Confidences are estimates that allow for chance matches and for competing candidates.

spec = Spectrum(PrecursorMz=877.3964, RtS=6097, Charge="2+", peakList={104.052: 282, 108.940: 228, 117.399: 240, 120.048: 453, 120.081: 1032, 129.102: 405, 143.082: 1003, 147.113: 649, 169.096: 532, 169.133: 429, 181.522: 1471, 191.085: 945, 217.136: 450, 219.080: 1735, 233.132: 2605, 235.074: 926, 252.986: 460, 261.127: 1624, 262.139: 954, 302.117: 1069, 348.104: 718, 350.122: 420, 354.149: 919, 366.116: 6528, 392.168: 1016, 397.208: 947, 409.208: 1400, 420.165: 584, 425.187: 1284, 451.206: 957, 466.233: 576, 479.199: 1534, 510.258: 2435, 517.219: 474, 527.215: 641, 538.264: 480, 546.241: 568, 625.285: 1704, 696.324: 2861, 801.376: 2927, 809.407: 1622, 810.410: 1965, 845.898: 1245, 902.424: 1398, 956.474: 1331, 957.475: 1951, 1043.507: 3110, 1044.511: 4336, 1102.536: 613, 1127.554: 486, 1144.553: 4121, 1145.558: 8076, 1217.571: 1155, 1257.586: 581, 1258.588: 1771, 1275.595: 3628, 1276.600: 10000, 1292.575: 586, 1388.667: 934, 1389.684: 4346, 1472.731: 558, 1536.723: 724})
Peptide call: SMM[+15.9949]IMTSFIADTFDK, probability 85%; or SM[+15.9949]MIMTSFIADTFDK, probability 15%
Chemical formula: C76H120N16O25S3
Calculated mass: 1752.7773 Da
Cleavages seen: 13 of 14
Observed mass: 1752.778 Da
Residues whose order the peaks leave open: S1-M2
Identified fragments (first sequence): y1+ at 147.113 | y2+ at 262.139 | y3+ at 409.208 | y4+ at 510.258 | y5+ at 625.285 | y6+ at 696.324 | y7+ at 809.407 | y8+ at 956.474 | y9+ at 1043.507 | y10+ at 1144.553 | y11+ at 1275.595 | y12+ at 1388.667 | b2+ at 219.080 | b3+ at 366.116 | b4+ at 479.199 | y1-H2O+ at 129.102 | y11-H2O+ at 1257.586 | b3-CH4SO+ at 302.117 | b3-H2O+ at 348.104 | b5-CH4SO+ at 546.241 | a2+ at 191.085 | a4+ at 451.206 | int MM[+15.9949]I at 392.168 | Imm-M at 104.052 | Imm-F at 120.081

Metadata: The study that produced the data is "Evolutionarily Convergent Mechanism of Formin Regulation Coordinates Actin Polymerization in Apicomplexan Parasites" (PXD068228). The specimen is from Toxoplasma gondii ME49. The sample: strain: ME49; extract: in-gel tryptic digest. Digested with trypsin. Analysis was carried out on Orbitrap Eclipse.